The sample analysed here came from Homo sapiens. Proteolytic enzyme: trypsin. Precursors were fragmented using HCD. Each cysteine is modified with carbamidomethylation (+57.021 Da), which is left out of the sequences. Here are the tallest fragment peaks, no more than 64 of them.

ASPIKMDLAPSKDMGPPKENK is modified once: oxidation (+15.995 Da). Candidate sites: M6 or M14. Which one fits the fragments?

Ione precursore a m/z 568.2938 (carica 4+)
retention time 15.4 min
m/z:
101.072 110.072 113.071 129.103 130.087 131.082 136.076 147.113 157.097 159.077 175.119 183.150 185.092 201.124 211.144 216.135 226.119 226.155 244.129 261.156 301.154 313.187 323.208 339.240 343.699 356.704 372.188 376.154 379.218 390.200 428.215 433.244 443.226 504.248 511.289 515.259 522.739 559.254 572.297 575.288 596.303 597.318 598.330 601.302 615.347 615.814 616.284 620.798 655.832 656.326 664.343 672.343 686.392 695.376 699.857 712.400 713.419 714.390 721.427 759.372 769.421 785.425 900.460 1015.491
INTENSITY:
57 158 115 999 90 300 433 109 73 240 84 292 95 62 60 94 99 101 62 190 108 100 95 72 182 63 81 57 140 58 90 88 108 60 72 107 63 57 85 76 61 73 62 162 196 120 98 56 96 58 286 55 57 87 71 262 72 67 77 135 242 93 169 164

The position is M6, as in ASPIKM(ox)DLAPSKDMGPPKENK. Looking at y12++ at 664.343, y8+ at 900.460 and y9+ at 1015.491, the match is with M6, not with M14.

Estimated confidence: 99%
Peak annotations: y1-H2O+ (129.103), y1-NH3+ (130.087), y2++ (131.082), y1+ (147.113), internal-SP-CO (157.097), b2+ (159.077), internal-PI-CO (183.150), internal-SP (185.092), internal-PI (211.144), internal-SK (216.135), internal-PK (226.155), y2-NH3+ (244.129), y2+ (261.156), internal-PSK (313.187), internal-PPK (323.208), internal-PIK (339.240), y6++ (356.704), y3-H2O+ (372.188), internal-M(ox)DL (376.154), y3+ (390.200), b8-NH3++ (428.215), y12+++ (443.226), internal-IKM(ox)D (504.248), internal-PSKDM (559.254), y10++ (572.297), internal-PIKM(ox)D (601.302), y5+ (615.347), y11++ (615.814), y12-NH3++ (655.832), y12++ (664.343), y18+++ (672.343), y6-NH3+ (695.376), y13++ (699.857), y6+ (712.400), internal-PIKM(ox)DL (714.390), b7+ (759.372), y7+ (769.421), y8+ (900.460), y9+ (1015.491)